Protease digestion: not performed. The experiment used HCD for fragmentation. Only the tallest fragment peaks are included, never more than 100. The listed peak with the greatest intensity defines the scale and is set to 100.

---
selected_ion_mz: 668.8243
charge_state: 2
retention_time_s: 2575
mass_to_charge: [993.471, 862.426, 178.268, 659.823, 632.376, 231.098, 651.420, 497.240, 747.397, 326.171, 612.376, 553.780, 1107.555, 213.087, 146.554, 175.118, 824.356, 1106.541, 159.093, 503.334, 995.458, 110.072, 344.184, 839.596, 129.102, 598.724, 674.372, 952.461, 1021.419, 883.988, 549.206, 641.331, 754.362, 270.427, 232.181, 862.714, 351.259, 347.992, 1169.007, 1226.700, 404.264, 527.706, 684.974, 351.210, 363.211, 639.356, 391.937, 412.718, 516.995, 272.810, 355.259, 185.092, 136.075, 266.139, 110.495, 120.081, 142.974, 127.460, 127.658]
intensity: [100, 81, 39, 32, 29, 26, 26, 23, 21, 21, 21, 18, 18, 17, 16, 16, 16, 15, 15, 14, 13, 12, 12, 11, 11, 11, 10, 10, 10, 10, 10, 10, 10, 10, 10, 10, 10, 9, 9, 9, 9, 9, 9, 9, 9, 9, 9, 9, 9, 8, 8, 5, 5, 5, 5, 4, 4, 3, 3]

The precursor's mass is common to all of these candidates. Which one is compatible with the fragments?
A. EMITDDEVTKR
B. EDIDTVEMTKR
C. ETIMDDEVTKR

Candidate C. Number of matched b and y ions: 6 for A, 2 for B and 12 for C.

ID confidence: high
Assignments: 175.118 -> y1, 404.264 -> y3, 503.334 -> y4, 632.376 -> y5, 747.397 -> y6, 862.426 -> y7, 993.471 -> y8, 497.240 -> y8++, 1106.541 -> y9, 553.780 -> y9++, 231.098 -> b2, 344.184 -> b3, 213.087 -> b2-H2O, 326.171 -> b3-H2O, 659.823 -> precursor-H2O++